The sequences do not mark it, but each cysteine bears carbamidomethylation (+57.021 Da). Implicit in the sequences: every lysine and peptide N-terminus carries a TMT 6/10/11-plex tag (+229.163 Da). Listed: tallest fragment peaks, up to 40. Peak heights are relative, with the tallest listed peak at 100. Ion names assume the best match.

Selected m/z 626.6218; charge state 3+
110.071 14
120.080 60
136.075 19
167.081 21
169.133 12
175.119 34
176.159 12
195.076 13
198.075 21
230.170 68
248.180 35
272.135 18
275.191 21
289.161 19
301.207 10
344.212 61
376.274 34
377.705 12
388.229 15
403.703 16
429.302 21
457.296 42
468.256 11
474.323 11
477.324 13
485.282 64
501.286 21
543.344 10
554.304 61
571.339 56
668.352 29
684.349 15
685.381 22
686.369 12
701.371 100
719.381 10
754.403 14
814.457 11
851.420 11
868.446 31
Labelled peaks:
175.12: y(1) +R
289.16: y(2) +N
388.23: y(3) +V
485.28: y(4) +P
344.21: b(1) +N
457.30: b(2) +L
571.34: b(3) +N
685.38: b(4) +N
272.14: y(2)-NH3
468.26: y(4)-NH3
701.37: y(6)-H3PO4
814.46: y(7)-H3PO4
668.35: b(4)-NH3
754.40: b(5)-H3PO4
868.45: b(6)-H3PO4
429.30: a(2)
543.34: a(3)
120.08: imm. F
230.17: intact tag
Sequence: NLNNS[Phospho]NLFS[Phospho]PVNR (prob. 99%)
Molecular formula: C71[13C]4H123N22[15N]O29P2
Calculated monoisotopic mass: 1876.8437 Da
Mass error: -0.1 ppm
Backbone bonds with an ion: 8 of 12
Precursor neutral mass: 1876.844 Da
Order taken from the database: S5-S9

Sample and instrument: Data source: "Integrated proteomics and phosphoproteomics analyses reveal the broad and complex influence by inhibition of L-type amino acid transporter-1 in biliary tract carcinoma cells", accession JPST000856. Species sampled: Homo sapiens. Experimental condition: strain: KKU-213; material: biliary tract cancer cells; extract: IMAC phosphopeptide enrichment. The sample was digested using trypsin. For these measurements the instrument was Q Exactive.